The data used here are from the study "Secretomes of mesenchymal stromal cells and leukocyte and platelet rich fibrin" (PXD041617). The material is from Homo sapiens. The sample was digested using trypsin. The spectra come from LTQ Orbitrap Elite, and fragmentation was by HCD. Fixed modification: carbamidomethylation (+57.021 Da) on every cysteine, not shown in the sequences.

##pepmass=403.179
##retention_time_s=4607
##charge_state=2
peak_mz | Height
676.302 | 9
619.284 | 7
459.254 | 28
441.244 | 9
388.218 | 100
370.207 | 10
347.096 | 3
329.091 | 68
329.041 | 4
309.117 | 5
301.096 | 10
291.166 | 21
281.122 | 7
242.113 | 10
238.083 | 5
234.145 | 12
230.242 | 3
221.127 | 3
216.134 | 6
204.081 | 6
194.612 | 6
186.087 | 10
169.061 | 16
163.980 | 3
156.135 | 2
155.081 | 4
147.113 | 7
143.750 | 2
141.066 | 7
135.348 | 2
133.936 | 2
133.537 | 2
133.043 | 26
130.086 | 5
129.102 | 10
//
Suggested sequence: EGCAPGSK (firm)
Elemental formula: C31H52N10O13S
Calculated mass: 804.3436 Da
Matched intensity: 84%
Cleavages seen: 7 of 7
Protein match: Serotransferrin (TF, P02787)
Residues: 501-508
Neutral mass: 804.343 Da
Order not fixed by the main ion series: none
Fragment assignments: 147.113 [y_1], 234.145 [y_2], 291.166 [y_3], 388.218 [y_4], 194.612 [y_4²⁺], 459.254 [y_5], 619.284 [y_6], 676.302 [y_7], 347.096 [b_3], 129.102 [y_1-H2O], 130.086 [y_1-NH3], 216.134 [y_2-H2O], 370.207 [y_4-H2O], 441.244 [y_5-H2O], 221.127 [y_5-H2O²⁺], 169.061 [b_2-H2O], 329.091 [b_3-H2O], 155.081 [internal PG], 242.113 [internal PGS], 133.043 [C(cam) immonium]